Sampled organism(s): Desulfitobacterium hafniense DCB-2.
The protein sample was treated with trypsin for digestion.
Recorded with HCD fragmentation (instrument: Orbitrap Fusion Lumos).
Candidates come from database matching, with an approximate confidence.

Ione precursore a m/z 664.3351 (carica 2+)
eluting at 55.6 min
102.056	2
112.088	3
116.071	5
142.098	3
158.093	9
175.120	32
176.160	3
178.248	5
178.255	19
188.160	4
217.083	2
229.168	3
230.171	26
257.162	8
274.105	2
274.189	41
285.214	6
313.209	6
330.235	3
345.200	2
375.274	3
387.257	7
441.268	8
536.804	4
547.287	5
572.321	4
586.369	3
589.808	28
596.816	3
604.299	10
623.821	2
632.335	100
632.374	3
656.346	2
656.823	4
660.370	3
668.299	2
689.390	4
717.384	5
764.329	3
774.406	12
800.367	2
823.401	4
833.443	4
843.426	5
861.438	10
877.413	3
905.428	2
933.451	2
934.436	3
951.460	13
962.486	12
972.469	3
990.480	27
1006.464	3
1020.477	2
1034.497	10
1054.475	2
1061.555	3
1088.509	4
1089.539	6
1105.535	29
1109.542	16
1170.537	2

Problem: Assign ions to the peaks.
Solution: 102.056 = imm E; 112.088 = imm R-NH3; 158.093 = y1-NH3; 175.120 = y1; 230.171 = whole tag; 257.162 = y2-NH3; 274.105 = internal GSE; 274.189 = y2; 441.268 = b2-CH4SO; 547.287 = y5; 604.299 = b3-CH4SO; 632.335 = parent-CH4SO^2; 660.370 = y6; 668.299 = b3; 717.384 = b4-CH4SO; 774.406 = b5-CH4SO; 823.401 = y7; 861.438 = b6-CH4SO; 933.451 = y8-H2O; 934.436 = y8-NH3; 951.460 = y8; 990.480 = b7-CH4SO; 1054.475 = b7

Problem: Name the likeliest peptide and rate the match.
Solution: {"(tmt)-M(ox)QM(diox)LGSEVR": 0.90}

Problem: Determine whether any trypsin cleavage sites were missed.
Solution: None were missed.